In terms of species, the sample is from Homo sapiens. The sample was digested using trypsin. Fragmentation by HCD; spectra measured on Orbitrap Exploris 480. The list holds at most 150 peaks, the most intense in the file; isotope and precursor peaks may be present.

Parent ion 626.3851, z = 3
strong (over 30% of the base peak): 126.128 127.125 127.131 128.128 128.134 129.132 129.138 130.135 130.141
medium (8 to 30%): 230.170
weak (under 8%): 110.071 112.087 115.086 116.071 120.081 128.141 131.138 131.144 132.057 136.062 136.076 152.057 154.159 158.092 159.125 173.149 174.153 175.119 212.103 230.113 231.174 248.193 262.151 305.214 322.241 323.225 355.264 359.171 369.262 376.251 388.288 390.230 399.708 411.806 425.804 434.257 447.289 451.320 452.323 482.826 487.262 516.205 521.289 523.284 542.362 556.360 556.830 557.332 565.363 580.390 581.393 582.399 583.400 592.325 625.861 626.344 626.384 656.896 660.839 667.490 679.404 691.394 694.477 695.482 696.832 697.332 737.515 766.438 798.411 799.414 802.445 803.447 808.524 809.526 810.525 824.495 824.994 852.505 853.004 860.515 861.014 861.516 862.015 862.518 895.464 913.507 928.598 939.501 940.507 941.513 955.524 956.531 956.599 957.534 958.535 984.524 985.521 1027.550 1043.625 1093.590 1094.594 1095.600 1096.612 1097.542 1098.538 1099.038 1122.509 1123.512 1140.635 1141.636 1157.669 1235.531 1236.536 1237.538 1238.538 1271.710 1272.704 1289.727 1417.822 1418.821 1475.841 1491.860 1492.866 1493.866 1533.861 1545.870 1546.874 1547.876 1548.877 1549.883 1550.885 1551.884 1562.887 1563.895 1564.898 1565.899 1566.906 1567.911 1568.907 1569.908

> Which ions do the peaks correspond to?
120.081	immonium F
126.128	reporter ion
127.125	reporter ion
127.131	reporter ion
128.128	reporter ion
128.134	reporter ion
128.141	reporter ion
129.132	reporter ion
129.138	reporter ion
130.135	reporter ion
130.141	reporter ion
131.138	reporter ion
131.144	reporter ion
305.214	whole tag
369.262	b1++
425.804	b2++
451.320	y1
452.323	y1 isotope
482.826	b3++
556.360	b4++
565.363	y2
626.384	parent+++
656.896	b6++
679.404	y3
737.515	b1
766.438	y4
913.507	y5
1027.550	y6
1140.635	y7
1141.636	y7 isotope

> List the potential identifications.
[TMTpro]-K[TMTpro]INFSNNK[TMTpro]
Assignment confidence: confident, 99%

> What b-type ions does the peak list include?
b1, b2, b3, b4 and b6.